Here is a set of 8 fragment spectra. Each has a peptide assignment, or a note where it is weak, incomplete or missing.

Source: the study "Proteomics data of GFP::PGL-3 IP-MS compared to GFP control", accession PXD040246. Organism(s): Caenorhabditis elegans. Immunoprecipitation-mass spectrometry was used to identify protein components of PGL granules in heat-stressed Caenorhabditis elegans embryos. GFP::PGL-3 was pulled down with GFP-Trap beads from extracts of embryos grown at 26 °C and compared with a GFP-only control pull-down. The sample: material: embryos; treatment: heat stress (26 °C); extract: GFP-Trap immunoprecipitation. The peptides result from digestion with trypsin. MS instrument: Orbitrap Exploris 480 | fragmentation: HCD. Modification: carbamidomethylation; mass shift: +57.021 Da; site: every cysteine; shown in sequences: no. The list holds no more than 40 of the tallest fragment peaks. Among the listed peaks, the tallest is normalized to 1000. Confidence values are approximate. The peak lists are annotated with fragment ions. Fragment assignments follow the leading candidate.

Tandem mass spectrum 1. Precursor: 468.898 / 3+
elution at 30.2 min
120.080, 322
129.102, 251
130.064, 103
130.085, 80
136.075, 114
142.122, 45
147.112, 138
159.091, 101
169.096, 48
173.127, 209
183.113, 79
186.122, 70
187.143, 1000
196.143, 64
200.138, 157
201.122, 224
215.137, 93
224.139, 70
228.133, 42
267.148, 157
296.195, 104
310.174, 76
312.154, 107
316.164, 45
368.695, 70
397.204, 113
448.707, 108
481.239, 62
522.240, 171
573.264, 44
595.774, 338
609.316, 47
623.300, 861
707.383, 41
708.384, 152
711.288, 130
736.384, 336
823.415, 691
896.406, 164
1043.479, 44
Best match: no peptide assigned

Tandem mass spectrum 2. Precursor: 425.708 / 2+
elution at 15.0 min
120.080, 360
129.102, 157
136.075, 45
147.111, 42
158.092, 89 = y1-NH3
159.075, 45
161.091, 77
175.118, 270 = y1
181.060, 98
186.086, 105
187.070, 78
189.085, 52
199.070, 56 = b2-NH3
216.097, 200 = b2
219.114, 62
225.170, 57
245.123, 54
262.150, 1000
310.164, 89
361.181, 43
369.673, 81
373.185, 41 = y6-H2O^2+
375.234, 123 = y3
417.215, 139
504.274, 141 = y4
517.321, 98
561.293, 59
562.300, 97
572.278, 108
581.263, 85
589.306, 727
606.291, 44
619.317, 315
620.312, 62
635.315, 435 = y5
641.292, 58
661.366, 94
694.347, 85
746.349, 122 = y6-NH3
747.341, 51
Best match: SQMESLR (confidence 0.75)

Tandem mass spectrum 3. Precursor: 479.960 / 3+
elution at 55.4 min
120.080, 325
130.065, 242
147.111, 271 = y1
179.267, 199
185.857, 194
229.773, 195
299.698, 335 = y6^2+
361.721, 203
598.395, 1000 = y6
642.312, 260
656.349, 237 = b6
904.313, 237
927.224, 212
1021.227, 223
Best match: LLDTNVAIPAGLLK (confidence 0.60)

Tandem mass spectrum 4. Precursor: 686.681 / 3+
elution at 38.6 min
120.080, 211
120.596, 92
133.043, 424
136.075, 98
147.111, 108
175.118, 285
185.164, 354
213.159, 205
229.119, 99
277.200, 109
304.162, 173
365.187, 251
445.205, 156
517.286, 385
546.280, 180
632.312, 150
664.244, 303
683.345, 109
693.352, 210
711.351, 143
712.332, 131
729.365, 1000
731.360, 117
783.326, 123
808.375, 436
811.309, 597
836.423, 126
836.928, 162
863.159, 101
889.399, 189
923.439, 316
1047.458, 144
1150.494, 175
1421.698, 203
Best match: unidentified

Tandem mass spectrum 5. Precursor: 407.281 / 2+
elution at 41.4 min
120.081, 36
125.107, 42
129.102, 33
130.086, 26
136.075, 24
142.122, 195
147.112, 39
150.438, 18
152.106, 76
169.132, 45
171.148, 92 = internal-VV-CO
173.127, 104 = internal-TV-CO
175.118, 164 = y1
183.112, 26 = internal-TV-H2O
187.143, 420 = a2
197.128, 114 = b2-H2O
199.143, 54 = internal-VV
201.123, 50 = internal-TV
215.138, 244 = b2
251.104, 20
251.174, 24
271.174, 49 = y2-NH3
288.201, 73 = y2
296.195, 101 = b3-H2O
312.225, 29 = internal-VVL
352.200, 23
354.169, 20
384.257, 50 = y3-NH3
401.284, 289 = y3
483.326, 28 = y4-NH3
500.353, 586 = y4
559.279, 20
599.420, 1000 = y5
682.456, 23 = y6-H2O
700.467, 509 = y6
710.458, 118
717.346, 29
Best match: LTVVLIR (confidence 0.95)

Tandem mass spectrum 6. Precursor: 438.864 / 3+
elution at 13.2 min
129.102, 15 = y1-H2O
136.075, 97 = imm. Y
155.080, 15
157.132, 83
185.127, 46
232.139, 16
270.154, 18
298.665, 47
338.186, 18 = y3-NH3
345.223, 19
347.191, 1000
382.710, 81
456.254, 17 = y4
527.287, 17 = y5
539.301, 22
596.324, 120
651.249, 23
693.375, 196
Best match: QM(ox)ADYYATAHK (confidence 0.60)

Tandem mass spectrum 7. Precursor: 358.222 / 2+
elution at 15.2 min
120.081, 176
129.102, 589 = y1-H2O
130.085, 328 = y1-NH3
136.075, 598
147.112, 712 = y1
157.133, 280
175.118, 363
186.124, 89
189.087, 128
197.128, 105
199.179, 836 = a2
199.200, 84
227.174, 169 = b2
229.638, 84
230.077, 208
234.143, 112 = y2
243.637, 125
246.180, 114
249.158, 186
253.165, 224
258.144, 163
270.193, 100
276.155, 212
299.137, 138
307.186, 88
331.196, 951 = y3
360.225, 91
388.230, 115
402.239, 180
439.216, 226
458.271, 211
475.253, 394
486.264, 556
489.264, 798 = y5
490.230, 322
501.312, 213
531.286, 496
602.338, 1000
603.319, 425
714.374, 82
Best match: ILSAPSK (confidence 0.90)

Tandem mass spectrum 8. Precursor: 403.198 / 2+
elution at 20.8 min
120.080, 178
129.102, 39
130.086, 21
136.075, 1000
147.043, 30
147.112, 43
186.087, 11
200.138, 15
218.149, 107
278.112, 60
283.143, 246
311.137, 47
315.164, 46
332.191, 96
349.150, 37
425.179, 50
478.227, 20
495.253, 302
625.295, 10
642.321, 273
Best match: no reliable match